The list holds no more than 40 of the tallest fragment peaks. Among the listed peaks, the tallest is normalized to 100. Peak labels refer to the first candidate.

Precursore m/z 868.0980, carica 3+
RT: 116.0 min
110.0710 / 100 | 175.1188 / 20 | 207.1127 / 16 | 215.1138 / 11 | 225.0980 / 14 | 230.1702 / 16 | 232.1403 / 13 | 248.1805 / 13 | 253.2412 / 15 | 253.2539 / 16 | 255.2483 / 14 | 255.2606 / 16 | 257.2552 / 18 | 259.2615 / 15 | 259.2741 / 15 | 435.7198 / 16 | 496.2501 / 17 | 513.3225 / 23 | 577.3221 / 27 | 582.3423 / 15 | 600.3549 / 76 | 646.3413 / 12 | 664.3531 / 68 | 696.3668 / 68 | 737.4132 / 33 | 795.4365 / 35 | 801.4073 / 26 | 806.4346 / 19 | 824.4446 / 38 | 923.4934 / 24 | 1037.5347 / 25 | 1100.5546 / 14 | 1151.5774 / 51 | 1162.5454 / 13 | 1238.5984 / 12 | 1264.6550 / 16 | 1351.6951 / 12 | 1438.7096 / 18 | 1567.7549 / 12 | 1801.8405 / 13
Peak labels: 175.1188 (y1 +R), 232.1403 (y2 +G), 496.2501 (y4 +TY), 696.3668 (y6 +SL), 795.4365 (y7 +V), 923.4934 (y8 +Q), 1037.5347 (y9 +N), 1151.5774 (y10 +N), 1264.6550 (y11 +L), 1351.6951 (y12 +S), 1567.7549 (y14 +ES), 577.3221 (b3 +[TMT6plex]-M[Oxidation]SL), 664.3531 (b4 +S), 801.4073 (b5 +H), 215.1138 (y2-NH3), 513.3225 (b3-CH4SO), 600.3549 (b4-CH4SO), 646.3413 (b4-H2O), 737.4132 (b5-CH4SO), 824.4446 (b6-CH4SO), 435.7198 (b6-H2O(2+)), 1100.5546 (b8-CH4SO), 225.0980 (internal-SH), 110.0710 (immonium H), 230.1702 (whole tag)
Proposed sequence: [TMT6plex]-M[Oxidation]SLSHSFESSLNNQVSLTYGR (prob. 0.99)
Formula: C108[13C]4H177N30[15N]O38S
Precursor error: +1.0 ppm
Intensity explained: 77%
Bonds covered: 14 of 20
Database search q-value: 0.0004
Order not shown by the fragments: M1-L3, S6-F7, E8-S9, S16-L17, T18-Y19

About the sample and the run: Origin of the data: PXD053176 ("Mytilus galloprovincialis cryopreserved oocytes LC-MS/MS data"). Sample: Mytilus galloprovincialis. Experimental condition: material: oocytes; multiplexed conditions: seawater control, DMSO 1.5 M, ethylene glycol 1.5 M, each cryoprotectant with flash freezing or monitored slow freezing; fraction: 8. Proteolysis: trypsin. Recorded on LTQ Orbitrap Elite.